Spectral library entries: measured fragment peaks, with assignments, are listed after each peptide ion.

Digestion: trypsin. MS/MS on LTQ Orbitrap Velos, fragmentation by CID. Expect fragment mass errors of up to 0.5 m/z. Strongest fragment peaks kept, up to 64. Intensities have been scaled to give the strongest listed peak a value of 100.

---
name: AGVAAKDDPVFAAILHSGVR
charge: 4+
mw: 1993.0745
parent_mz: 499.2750
mz_values: [535.98, 589.91, 462.57, 448.86, 357.64, 413.36, 622.90, 481.22, 566.20, 426.86, 463.28, 536.81, 467.39, 423.08, 490.52, 825.40, 641.93, 634.09, 728.38, 482.27, 924.42, 585.57, 572.02, 442.17, 439.11, 826.47, 526.93, 385.05, 471.23, 925.46, 468.95, 441.18, 302.19, 491.29, 542.45, 453.37, 364.65, 411.18, 370.20, 442.91, 228.06, 555.32, 613.35, 449.89, 586.51, 454.30, 398.50, 418.15, 487.26, 299.21, 437.27, 427.85, 391.38, 485.02, 455.29, 440.31, 271.11, 472.29, 884.40, 710.36, 423.89, 399.17, 367.23, 404.26]
intensity_values: [100, 41, 30, 19, 17, 16, 15, 13, 12, 11, 10, 10, 9, 9, 7, 7, 7, 5, 5, 5, 4, 3, 3, 3, 3, 3, 3, 3, 2, 2, 2, 2, 2, 2, 2, 2, 2, 2, 2, 2, 2, 2, 2, 1, 1, 1, 1, 1, 1, 1, 1, 1, 1, 1, 1, 1, 1, 1, 1, 1, 1, 1, 1, 1]
ann: ["y10++", "y17+++", "b10++ or y9++", null, "y10+++", "b9++", "y18+++", "b6-NH3", "y16+++", "y8++", null, null, null, "y12+++", null, "b9", "y19+++", "y12++", "b8", "b6-NH3 13C", "b10", "y11++", "b12++", null, null, "b9 13C", null, null, null, "b10 13C", null, null, null, null, null, null, null, null, null, null, null, null, null, null, null, null, null, null, null, null, null, null, null, null, null, null, null, null, null, null, null, null, null, null]
Chance of being right: 99%